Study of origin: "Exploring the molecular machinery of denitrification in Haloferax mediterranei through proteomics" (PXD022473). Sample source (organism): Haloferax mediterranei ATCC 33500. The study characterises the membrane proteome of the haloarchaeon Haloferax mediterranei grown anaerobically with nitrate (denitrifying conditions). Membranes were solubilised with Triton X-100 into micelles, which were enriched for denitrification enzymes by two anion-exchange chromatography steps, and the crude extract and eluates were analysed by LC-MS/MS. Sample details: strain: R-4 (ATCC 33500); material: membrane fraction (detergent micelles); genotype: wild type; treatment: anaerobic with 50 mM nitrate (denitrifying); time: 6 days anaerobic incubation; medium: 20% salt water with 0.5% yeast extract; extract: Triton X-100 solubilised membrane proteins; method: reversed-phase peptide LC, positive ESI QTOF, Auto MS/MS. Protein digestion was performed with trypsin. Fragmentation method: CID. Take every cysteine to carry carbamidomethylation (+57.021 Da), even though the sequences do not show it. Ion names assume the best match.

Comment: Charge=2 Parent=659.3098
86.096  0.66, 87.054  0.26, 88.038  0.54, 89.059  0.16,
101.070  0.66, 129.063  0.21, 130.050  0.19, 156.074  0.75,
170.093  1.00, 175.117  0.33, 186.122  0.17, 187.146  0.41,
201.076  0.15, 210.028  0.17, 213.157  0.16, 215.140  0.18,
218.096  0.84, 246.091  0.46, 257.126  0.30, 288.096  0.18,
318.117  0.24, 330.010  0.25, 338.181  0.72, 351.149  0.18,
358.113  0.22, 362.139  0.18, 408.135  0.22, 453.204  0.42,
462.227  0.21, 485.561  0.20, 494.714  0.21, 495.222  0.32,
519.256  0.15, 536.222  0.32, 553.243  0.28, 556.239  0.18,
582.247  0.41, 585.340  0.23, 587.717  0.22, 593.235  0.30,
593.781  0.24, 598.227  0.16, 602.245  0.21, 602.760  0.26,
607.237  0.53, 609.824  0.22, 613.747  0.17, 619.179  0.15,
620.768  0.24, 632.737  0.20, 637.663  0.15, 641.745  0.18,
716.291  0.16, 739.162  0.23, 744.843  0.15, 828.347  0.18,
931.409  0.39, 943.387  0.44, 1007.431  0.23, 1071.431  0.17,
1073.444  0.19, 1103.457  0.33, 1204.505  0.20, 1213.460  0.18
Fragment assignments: 156.074 (y1), 257.126 (y2), 519.256 (y4), 931.409 (y8), 494.714 (y9++), 1103.457 (y10), 1204.505 (y11), 602.760 (y11++), 215.140 (b2), 338.181 (y3-H2O), 187.146 (a2), 408.135 (int. DEY), 86.096 (imm(L/I)), 88.038 (imm(D))
Plausible peptides:
1. ITDGPADEYVTH 90%
Modified residues: none; Explained intensity: 28%; Bond coverage: 7 of 11; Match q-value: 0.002; Taxon: Haloferax mediterranei; Neutral mass: 1316.605 Da; Termini: one end was not made by the enzyme